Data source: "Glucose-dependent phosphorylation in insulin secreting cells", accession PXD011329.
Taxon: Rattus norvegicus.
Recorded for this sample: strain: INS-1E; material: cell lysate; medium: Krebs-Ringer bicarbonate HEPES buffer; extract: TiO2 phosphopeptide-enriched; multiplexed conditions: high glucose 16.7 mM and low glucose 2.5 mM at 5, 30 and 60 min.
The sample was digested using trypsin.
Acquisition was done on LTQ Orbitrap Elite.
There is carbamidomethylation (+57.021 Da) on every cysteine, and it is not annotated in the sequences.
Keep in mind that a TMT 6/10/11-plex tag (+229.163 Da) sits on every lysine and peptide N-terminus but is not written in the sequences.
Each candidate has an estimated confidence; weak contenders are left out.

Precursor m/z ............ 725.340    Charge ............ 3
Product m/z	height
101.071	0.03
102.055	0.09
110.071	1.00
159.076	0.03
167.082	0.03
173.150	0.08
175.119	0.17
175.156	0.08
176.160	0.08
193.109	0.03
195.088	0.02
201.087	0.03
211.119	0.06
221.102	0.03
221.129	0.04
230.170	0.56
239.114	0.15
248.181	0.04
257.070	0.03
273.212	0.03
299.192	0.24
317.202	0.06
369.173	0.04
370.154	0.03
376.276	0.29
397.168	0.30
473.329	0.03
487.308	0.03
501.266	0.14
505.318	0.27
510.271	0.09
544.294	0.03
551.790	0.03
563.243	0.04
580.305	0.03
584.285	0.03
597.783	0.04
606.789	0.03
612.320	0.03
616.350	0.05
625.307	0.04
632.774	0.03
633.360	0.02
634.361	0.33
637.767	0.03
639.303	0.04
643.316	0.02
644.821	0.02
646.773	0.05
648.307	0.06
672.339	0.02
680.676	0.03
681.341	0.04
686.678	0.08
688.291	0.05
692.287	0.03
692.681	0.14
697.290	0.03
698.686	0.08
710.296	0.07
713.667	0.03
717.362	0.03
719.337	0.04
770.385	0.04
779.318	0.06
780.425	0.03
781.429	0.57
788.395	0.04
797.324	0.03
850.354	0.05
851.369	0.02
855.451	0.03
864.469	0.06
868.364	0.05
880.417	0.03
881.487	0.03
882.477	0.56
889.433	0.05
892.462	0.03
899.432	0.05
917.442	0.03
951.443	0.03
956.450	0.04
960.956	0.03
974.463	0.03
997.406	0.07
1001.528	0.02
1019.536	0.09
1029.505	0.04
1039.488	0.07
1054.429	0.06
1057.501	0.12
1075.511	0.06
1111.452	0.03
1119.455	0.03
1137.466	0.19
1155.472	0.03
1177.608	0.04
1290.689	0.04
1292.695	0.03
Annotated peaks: Imm-H (110.071), y4 (781.429), y5 (882.477), intact tag (230.170), y3 (634.361), b1 (397.168), y1 (376.276), y2 (505.318), b9-H2O (1137.466), internal-TH (239.114), p-H3PO4+++ (692.681), y6-H2O++ (501.266), b9-H3PO4 (1057.501), Imm-E (102.055), y6++ (510.271), y6 (1019.536), b7 (997.406), b4 (710.296), y5-H2O (864.469), b5-H2O (779.318), b8 (1054.429), b11-H3PO4++ (648.307), internal-TH-CO (211.119), b6-H2O (850.354), b7-H3PO4 (899.432), y3-H2O (616.350), y14++ (889.433), b11-H2O++ (688.291), b6 (868.364), b10++ (646.773), y8 (1177.608), a1 (369.173), p-H2O+++ (719.337), b10-H3PO4++ (597.783), b8-H3PO4 (956.450), b3-H2O (563.243), b6-H3PO4 (770.385), y14-H2O++ (880.417), y2-H2O (487.308), b11++ (697.290), y7-H2O++ (551.790), b9 (1155.472), y8-H2O++ (580.305), internal-TH-H2O (221.102), b4-H3PO4 (612.320), b5 (797.324), internal-AE (201.087), b10-H2O++ (637.767), internal-SA (159.076), b4-H2O (692.287), y6-H2O (1001.528), y9-H2O++ (644.821)
Peptide: S[Phospho]PSESAEGTHTFEEK
Confidence: 98%
Competing matches: n/a
Mods: phosphorylation on S1; Calculated monoisotopic mass: 2172.9982 Da; Backbone bonds with an ion: 12 of 14; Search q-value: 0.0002